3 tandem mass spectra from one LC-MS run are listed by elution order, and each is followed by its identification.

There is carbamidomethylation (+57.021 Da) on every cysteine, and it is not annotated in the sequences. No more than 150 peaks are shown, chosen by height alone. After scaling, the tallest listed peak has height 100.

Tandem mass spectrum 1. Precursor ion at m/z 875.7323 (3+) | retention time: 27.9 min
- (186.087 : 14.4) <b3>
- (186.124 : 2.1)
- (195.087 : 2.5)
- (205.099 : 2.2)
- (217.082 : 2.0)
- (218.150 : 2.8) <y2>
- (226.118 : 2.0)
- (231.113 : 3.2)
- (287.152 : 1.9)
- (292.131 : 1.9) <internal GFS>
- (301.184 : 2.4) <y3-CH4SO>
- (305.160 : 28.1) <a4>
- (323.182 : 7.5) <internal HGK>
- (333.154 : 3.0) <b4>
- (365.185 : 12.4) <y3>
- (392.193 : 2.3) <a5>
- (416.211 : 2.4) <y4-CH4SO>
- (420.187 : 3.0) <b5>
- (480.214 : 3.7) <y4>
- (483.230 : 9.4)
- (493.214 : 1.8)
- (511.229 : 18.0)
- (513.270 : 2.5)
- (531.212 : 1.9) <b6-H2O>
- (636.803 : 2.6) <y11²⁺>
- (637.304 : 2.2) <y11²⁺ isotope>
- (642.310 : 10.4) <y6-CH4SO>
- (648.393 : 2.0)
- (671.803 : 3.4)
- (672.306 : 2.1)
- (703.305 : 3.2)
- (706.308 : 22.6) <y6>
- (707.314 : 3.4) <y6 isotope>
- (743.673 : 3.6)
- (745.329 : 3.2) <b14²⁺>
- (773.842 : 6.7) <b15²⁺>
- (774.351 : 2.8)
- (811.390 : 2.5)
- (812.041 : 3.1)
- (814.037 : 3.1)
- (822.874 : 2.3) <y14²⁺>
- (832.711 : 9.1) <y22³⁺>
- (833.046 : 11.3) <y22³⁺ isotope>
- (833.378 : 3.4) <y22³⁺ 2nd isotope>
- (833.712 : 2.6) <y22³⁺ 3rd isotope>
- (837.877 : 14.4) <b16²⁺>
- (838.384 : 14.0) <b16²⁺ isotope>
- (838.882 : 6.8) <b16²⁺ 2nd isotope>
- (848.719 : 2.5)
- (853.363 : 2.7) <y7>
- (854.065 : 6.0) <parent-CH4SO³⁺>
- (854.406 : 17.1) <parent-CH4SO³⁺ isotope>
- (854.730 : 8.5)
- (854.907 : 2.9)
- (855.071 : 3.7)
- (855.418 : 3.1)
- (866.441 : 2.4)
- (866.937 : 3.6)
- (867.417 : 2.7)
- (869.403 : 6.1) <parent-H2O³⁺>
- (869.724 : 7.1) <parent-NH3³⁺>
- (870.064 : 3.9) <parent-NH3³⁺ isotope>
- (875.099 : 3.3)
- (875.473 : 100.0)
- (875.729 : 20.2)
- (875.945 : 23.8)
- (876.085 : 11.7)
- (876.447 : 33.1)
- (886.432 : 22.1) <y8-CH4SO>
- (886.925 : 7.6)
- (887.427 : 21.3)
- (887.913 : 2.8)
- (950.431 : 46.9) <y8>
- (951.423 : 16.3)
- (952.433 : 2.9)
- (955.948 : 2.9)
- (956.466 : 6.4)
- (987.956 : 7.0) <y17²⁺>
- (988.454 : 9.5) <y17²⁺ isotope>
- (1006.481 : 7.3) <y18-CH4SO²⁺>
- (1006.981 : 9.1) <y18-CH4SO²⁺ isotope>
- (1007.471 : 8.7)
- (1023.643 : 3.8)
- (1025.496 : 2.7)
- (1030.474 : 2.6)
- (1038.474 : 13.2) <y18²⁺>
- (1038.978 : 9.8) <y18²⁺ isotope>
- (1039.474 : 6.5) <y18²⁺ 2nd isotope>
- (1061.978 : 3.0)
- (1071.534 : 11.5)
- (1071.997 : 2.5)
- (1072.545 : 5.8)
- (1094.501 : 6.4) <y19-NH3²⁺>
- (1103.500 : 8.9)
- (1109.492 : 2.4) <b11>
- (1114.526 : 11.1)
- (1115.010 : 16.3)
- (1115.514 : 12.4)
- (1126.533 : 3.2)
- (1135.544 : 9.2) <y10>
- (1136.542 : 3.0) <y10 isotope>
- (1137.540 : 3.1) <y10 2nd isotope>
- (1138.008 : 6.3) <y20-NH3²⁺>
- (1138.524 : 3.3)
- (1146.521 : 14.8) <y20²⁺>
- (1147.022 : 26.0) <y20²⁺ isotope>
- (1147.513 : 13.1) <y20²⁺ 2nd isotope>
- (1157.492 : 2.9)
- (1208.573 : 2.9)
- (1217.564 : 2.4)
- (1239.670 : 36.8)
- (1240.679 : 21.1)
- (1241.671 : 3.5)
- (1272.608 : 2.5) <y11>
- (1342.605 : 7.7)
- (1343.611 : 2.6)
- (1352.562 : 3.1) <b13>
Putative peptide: GAGFSETSDKEGWHGKPFPEDM[Oxidation]AK with an M+1 precursor (confidence 99%)
Calculated mass: 2623.1649 Da | Organism: Frankia alni | Precursor neutral mass: 2624.175 Da (M+1 peak)

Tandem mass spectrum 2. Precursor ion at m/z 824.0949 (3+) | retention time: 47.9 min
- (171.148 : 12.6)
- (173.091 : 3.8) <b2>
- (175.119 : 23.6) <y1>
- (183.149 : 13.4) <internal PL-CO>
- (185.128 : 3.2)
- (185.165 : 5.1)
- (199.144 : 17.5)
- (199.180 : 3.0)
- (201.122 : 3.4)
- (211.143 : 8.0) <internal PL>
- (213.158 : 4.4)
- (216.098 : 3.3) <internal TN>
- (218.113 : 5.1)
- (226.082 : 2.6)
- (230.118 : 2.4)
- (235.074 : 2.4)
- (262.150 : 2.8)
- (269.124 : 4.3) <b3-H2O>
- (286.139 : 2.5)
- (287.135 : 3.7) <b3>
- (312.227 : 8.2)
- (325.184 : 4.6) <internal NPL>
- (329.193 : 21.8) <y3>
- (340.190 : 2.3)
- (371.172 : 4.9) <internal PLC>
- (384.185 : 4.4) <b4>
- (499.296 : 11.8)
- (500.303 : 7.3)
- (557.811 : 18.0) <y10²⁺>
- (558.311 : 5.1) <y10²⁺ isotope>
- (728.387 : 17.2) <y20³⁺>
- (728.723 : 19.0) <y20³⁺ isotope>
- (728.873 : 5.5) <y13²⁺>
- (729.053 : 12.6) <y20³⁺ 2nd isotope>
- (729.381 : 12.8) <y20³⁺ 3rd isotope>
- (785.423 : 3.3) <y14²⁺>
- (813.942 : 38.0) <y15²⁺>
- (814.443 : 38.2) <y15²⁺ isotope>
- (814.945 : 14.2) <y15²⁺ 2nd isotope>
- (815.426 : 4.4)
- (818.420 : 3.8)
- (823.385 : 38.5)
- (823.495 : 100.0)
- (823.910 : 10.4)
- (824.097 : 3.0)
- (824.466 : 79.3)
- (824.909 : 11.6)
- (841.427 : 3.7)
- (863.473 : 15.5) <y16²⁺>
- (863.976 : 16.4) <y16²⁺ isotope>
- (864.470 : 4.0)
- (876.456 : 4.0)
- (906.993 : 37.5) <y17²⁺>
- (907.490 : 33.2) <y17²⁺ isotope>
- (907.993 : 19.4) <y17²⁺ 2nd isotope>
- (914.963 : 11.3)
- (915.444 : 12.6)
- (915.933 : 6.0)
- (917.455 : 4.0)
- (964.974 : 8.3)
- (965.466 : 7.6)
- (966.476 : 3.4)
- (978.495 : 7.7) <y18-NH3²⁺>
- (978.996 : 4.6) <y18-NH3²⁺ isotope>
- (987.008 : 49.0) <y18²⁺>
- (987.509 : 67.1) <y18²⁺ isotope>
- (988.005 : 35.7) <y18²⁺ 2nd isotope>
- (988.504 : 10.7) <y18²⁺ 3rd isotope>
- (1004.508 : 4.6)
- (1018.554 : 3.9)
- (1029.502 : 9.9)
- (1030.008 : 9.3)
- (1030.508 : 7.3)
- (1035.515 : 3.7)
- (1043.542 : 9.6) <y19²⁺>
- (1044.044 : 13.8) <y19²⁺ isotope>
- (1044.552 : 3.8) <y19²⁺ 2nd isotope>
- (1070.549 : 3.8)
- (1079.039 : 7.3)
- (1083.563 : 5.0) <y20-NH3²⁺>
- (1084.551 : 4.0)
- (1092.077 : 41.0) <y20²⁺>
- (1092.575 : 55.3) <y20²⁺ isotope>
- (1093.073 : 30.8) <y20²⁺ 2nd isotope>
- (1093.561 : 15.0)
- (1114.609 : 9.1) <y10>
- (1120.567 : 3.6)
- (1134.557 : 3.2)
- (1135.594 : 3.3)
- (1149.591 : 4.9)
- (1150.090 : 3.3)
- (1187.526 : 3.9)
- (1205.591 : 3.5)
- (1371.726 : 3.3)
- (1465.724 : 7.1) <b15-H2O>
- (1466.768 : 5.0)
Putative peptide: ATNPLCSVGLNLDAGRFPKEPGR with an M+1 precursor (confidence 99%)
Calculated mass: 2468.2594 Da | Organism: Frankia alni | Precursor neutral mass: 2469.263 Da (M+1 peak)

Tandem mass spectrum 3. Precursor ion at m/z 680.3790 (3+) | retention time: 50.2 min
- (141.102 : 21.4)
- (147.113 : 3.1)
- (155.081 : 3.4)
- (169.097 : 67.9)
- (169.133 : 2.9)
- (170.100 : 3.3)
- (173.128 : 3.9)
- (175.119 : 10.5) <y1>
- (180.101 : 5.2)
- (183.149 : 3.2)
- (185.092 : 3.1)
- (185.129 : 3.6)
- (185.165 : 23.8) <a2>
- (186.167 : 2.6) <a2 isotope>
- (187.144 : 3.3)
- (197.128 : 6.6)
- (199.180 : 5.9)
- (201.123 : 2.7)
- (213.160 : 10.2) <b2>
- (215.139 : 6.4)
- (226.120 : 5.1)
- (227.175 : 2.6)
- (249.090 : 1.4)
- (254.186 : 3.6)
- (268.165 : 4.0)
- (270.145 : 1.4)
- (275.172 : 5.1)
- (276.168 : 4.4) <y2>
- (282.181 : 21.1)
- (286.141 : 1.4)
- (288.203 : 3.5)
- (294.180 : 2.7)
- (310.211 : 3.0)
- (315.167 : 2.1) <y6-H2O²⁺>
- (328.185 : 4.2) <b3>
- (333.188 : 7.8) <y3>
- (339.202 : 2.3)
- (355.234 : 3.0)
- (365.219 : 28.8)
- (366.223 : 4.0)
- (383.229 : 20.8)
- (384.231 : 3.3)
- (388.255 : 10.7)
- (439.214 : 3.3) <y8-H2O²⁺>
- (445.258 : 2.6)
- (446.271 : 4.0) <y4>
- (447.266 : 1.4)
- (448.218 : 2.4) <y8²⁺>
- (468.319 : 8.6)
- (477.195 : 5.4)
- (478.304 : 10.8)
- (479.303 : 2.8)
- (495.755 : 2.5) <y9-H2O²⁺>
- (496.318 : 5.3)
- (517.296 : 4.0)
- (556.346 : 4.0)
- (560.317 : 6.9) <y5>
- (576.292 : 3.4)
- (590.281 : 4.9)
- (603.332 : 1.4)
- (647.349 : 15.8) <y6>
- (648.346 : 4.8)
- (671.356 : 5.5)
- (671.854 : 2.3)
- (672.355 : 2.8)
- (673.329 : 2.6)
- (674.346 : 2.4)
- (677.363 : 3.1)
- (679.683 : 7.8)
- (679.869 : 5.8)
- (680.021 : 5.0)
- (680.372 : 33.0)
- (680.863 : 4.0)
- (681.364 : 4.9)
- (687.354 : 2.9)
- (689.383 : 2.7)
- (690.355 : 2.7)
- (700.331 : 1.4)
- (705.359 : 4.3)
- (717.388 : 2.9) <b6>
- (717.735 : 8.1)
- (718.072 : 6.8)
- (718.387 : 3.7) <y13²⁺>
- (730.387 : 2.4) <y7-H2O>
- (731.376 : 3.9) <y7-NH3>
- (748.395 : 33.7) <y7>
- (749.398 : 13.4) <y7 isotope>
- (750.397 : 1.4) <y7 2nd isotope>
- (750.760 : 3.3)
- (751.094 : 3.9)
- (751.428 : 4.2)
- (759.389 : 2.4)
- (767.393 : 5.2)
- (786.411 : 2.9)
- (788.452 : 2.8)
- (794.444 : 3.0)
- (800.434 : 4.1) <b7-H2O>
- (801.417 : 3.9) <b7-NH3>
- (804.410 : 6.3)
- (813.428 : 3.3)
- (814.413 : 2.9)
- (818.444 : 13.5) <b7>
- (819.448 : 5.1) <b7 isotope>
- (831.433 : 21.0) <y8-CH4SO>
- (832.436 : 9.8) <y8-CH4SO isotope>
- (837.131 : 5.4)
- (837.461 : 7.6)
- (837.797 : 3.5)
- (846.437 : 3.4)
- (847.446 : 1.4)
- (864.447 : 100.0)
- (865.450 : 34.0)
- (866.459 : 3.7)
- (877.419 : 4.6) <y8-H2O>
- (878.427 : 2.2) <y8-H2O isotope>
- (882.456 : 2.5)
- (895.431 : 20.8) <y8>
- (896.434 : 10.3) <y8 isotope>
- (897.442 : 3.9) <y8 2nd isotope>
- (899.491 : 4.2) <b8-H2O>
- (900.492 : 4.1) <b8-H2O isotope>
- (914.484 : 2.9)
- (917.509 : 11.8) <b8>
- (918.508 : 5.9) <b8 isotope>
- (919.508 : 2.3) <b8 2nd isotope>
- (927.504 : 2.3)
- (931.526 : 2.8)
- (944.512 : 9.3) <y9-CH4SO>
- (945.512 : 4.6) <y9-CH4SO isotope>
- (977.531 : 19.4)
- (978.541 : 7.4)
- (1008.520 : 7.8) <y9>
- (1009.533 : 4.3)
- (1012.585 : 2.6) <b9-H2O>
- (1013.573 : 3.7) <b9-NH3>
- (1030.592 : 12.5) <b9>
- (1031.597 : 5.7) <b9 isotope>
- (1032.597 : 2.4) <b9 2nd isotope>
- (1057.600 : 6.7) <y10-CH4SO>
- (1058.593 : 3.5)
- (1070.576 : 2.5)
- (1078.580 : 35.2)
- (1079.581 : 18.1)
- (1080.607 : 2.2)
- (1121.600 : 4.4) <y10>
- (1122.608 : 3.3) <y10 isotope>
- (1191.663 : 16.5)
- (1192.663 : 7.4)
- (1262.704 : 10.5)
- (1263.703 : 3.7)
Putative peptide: LVDFKNTVLIM[Oxidation]TSNLGTR with an M+1 precursor (confidence 90%)
Calculated mass: 2037.0929 Da | Organism: Frankia alni | Precursor neutral mass: 2038.115 Da (M+1 peak)

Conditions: Origin (species): Frankia alni ACN14a. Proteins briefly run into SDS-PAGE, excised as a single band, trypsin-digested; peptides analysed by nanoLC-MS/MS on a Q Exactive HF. Experimental condition: strain: ACN14a. Cleavage enzyme: trypsin.